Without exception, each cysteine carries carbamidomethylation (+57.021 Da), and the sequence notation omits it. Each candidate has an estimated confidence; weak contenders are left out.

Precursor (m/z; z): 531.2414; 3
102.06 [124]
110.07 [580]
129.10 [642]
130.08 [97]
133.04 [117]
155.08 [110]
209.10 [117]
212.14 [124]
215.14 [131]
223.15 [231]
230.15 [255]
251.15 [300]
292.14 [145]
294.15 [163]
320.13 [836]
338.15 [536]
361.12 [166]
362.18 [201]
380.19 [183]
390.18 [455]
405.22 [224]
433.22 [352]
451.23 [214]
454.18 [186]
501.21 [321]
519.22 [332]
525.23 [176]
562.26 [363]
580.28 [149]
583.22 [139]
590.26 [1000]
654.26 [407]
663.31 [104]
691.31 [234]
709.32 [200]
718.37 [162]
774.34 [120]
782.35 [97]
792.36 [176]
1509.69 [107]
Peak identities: a(1) (102.06), imm. H (110.07), y(1)-H2O (129.10), y(1)-NH3 (130.08), imm. C(cam) (133.04), int AH (209.10), y(2)-CH4SO (230.15), y(2) (294.15), b(3)-H2O (320.13), b(3) (338.15), int AEC (361.12), int HLE-H2O (362.18), int HLE (380.19), b(4)-H2O (433.22), b(4) (451.23), y(3) (454.18), y(4)-CH4SO (519.22), p-H2O^3+ (525.23), b(5)-H2O (562.26), b(5) (580.28), y(4) (583.22), y(5)-CH4SO (590.26), y(5) (654.26), b(6)-H2O (691.31), b(6) (709.32), y(6) (782.35), b(7)-H2O (792.36)
Suggested sequence: EAHLEETKAECM[Oxidation]K, 99%
PTMs: oxidation on M12
Chemical formula: C64H106N18O25S2
Calculated mass: 1590.7018 Da
Mass error: +0.4 ppm
Protein's organism: Oryctolagus cuniculus
Residues the ladder does not order: E1-H3, M12-K13

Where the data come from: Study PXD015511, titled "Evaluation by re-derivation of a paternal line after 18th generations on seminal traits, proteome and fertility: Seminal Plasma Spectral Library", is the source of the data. Organism: Oryctolagus cuniculus. Experimental condition: strain: paternal line R; material: seminal plasma; extract: 1D SDS-PAGE gel slices, in-gel trypsin digest. Enzyme: trypsin. Instrument = TripleTOF 5600.